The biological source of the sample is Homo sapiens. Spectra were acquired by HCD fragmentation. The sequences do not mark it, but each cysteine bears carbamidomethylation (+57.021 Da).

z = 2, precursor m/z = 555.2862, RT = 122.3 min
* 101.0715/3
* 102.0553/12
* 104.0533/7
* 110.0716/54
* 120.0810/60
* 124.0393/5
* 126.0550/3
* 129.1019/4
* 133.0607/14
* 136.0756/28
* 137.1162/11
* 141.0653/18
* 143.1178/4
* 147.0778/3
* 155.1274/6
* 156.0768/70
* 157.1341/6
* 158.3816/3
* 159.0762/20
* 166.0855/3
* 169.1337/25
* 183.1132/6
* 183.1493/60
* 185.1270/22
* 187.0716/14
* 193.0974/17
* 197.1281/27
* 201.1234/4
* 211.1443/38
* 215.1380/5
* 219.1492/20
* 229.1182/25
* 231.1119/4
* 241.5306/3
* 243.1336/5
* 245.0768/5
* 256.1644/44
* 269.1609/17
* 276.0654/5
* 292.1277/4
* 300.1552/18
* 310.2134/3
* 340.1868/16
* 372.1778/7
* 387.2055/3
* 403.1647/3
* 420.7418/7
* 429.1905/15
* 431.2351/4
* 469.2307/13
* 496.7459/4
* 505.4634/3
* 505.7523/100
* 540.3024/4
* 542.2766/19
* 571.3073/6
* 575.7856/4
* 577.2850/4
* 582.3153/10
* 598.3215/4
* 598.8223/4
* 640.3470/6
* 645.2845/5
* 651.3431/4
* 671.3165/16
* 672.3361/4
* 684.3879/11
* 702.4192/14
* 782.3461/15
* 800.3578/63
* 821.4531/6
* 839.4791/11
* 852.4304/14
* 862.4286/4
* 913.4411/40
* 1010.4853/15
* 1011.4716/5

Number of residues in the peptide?
The peptide has 9 residues.

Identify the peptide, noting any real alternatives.
VPLEELCLH (0.99)

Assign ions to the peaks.
102.0553: Imm-E, 110.0716: Imm-H, 156.0768: y1, 169.1337: a2, 183.1493: PL-CO internal, 197.1281: b2, 211.1443: PL internal, 215.1380: LE-CO internal, 243.1336: LE internal, 269.1609: y2, 310.2134: b3, 340.1868: PLE internal, 372.1778: LEE internal, 387.2055: LCL internal, 403.1647: ELC internal, 429.1905: y3, 469.2307: PLEE internal, 496.7459: y8-H2O²⁺, 505.7523: y8²⁺, 542.2766: y4, 582.3153: PLEEL internal, 671.3165: y5, 782.3461: y6-H2O, 800.3578: y6, 913.4411: y7, 1010.4853: y8

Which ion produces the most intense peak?
It is y8²⁺ at m/z 505.7523: the last 8 residues (PLEELCLH), charge 2+.

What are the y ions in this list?
y1, y2, y3, y4, y5, y6, y7 and y8.

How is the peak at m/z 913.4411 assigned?
Identity of m/z 913.4411: y7 - the last 7 residues (LEELCLH), charge 1+.